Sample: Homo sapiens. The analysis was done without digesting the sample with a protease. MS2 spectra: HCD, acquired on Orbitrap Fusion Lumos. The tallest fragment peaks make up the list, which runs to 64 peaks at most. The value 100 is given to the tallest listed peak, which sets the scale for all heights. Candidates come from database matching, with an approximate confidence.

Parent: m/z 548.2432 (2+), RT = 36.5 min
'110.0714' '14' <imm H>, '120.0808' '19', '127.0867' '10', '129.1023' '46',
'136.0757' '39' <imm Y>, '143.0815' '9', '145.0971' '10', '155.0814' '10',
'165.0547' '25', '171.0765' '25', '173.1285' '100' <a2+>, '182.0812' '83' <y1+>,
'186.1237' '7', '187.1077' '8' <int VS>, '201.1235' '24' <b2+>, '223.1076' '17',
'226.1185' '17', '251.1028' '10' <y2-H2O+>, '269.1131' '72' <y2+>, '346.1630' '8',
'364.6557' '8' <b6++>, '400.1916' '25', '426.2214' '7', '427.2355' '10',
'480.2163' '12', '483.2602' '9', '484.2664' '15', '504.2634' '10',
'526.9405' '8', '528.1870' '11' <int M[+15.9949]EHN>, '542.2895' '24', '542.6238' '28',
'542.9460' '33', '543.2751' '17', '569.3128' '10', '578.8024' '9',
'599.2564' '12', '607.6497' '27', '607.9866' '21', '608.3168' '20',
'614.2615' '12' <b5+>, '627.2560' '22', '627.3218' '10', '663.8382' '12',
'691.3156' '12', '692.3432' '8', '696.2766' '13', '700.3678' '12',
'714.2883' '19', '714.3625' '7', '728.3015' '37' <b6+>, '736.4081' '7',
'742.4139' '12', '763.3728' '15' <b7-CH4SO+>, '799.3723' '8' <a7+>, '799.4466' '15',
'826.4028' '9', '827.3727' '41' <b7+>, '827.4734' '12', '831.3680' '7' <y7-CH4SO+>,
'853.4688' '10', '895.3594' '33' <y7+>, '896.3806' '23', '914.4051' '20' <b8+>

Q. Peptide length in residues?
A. A total of 9 residues.

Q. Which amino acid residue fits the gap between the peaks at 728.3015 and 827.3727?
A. That is a gap of 99.0712, so it matches valine (V) (residue mass 99.0684).

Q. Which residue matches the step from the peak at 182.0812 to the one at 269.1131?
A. The peaks are 87.0319 apart, matching serine (S) with residue mass 87.0320.

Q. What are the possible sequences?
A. SIM[+15.9949]EHNVSY [confident, 99%]

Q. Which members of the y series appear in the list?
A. y1, y2 and y7.

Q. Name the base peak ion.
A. The peak at m/z 173.1285 belongs to a2+, i.e. the first 2 residues (SI), charge 1+, minus CO.